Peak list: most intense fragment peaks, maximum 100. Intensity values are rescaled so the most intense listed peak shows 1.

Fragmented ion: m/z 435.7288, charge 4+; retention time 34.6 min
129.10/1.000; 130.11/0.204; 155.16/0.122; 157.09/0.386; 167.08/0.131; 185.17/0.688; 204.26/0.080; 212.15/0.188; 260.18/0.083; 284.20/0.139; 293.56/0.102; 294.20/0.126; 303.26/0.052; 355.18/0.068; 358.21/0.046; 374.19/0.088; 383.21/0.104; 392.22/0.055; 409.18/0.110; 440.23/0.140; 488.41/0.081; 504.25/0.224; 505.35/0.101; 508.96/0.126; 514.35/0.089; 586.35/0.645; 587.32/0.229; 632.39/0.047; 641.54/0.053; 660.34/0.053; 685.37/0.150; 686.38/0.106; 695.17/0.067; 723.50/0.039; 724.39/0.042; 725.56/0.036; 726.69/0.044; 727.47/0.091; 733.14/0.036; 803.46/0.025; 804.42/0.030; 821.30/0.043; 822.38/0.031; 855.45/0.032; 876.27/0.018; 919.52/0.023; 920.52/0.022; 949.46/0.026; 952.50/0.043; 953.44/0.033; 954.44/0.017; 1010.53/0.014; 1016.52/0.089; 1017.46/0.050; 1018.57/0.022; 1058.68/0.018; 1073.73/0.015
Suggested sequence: (cam)-VMGNAGHPSSLKPIM(ox)K 75% / (cam)-VMGNAGHPSSLKP(ox)IMK 10% / VM(cam)GNAGHPSSLKPIM(ox)K 5%
Measured neutral mass: 1738.886 Da
Fragment ions under the best match:
294.20 y(2) +M(ox)K
204.26 y(3)++ +I
504.25 y(4) +P
632.39 y(5) +K
919.52 y(8) +SSL
1016.52 y(9) +P
508.96 y(9)++
641.54 y(12)++ +AGH
157.09 b(1) +(cam)-V
724.39 b(7)
821.30 b(8) +P
804.42 b(8)-NH3
260.18 a(2)
129.10 a(1) or y(1)-H2O
505.35 y(4) iso1
1017.46 y(9) iso1

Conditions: This sample is of Danio rerio origin. Experimental condition: material: extracellular vesicles. The enzyme used for digestion was trypsin. The fragmentation method was HCD, and the measurements were made on LTQ Orbitrap. MS2 resolution: low (0.5 m/z tolerance).